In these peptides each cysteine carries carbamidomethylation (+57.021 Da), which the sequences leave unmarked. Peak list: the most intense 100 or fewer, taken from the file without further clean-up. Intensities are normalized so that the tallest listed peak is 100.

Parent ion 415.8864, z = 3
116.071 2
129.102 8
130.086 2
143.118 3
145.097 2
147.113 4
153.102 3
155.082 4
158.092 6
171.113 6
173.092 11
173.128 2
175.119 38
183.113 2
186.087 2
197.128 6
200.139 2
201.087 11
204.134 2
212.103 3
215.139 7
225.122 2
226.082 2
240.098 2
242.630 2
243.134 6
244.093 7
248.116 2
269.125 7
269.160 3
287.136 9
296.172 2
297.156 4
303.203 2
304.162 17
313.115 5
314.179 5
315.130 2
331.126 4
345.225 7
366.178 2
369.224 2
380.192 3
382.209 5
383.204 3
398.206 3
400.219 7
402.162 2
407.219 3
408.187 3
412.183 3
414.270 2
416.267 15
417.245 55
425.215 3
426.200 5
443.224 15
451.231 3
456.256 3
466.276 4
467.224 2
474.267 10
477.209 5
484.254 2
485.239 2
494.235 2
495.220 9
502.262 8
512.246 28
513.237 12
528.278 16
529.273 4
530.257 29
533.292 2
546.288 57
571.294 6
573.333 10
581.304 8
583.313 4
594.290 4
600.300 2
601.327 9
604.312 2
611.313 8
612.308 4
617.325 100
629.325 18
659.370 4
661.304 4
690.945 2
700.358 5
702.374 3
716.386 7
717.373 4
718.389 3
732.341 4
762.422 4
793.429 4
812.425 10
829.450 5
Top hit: KANESVAELER [0.99]
Theoretical neutral mass: 1244.6361 Da; Mass error: +1.0 ppm; Share of listed intensity explained: 61%; Neutral mass: 1244.637 Da; Residues whose order the peaks leave open: K1-A2, E8-L9
Peaks accounted for: 143.118 int. VA-CO, 158.092 y1-NH3+, 171.113 int. VA, 173.092 int. AE-CO, 175.119 y1+, 183.113 b2-NH3+, 186.087 int. AN, 200.139 b2+, 201.087 int. AE, 215.139 int. EL-CO, 225.122 int. EL-H2O, 226.082 int. NE-H2O, 243.134 int. EL, 244.093 int. NE, 287.136 y2-NH3+, 296.172 b3-H2O+, 297.156 b3-NH3+, 304.162 y2+, 313.115 int. NES-H2O, 314.179 b3+, 315.130 int. ANE, 331.126 int. NES, 400.219 y3-NH3+, 402.162 int. ANES, 425.215 b4-H2O+, 426.200 b4-NH3+, 443.224 b4+, 502.262 a5+, 512.246 b5-H2O+, 528.278 y4-H2O+, 530.257 b5+, 546.288 y4+, 600.300 y5-NH3+, 601.327 a6+, 611.313 b6-H2O+, 617.325 y5+, 629.325 b6+, 700.358 b7+, 716.386 y6+

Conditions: Proteins were subjected to digestion with trypsin. The spectra were recorded on Orbitrap Fusion Lumos.